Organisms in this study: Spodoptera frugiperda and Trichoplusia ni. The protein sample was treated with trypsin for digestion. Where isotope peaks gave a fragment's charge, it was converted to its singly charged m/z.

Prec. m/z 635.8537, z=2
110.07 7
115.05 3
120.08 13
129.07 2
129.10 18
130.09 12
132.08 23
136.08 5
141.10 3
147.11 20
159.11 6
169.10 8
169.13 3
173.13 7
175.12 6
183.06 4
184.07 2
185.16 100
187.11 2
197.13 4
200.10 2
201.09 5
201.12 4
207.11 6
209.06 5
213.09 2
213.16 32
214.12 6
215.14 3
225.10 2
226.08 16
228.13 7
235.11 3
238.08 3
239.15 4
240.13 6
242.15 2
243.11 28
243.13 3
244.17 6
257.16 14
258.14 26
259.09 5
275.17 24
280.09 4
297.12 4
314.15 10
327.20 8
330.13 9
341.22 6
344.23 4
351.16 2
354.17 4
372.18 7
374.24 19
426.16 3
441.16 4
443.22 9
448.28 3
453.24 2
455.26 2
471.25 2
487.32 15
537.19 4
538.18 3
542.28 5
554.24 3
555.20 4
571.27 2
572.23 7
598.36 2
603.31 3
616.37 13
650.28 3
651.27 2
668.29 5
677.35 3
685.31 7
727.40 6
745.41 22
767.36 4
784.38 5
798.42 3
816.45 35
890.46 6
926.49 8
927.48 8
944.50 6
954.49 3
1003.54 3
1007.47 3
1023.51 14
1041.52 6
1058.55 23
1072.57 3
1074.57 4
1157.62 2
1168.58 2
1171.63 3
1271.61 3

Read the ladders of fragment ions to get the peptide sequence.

Precursor: m/z 635.8537; charge: 2+; neutral mass: 1269.693 Da.

y-ion ladder, read starting at the C-terminus, from H2O plus a proton (19.018):
y1 147.11: +128.09 = K
y2 275.17: +128.06 = Q
y3 374.24: +99.07 = V
y4 487.32: +113.08 = L/I
y5 616.37: +129.05 = E
y6 745.41: +129.04 = E
y7 816.45: +71.04 = A
y8 944.50: +128.05 = Q
y9 1058.55: +114.05 = N
y10 1157.62: +99.07 = V
From the final y ion to the full peptide (MH+): 113.08 = L/I

b series (read from the N-terminus; start 1.007, a proton):
b2 213.16: +212.15 = a gap that fits L/I + V (order open)
b3 327.20: +114.04 = N
b4 455.26: +128.06 = Q
b? 784.38: +329.12 = an unresolved gap

For the matched peptide, LVNQAEELVQK, the calculated mass is 1269.693 Da. The masses do not tell L from I, so that choice is not read from the ladders.

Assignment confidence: 0.99
Fragment annotation: 147.11 [y_1], 275.17 [y_2], 374.24 [y_3], 487.32 [y_4], 616.37 [y_5], 745.41 [y_6], 816.45 [y_7], 944.50 [y_8], 1058.55 [y_9], 1157.62 [y_10], 213.16 [b_2], 327.20 [b_3], 455.26 [b_4], 784.38 [b_7], 129.10 [y_1-H2O], 130.09 [y_1-NH3], 257.16 [y_2-H2O], 258.14 [y_2-NH3], 598.36 [y_5-H2O], 727.40 [y_6-H2O], 926.49 [y_8-H2O], 927.48 [y_8-NH3], 1041.52 [y_9-NH3], 767.36 [b_7-NH3], 185.16 [a_2], 200.10 [internal QA], 201.09 [internal AE], 214.12 [internal VN], 215.14 [internal EL-CO], 228.13 [internal VQ], 243.11 [internal NQ], 243.13 [internal EL], 259.09 [internal EE], 314.15 [internal NQA], 330.13 [internal AEE], 341.22 [internal LVQ], 354.17 [internal EEL-H2O], 372.18 [internal EEL], 443.22 [internal AEEL], 471.25 [internal EELV]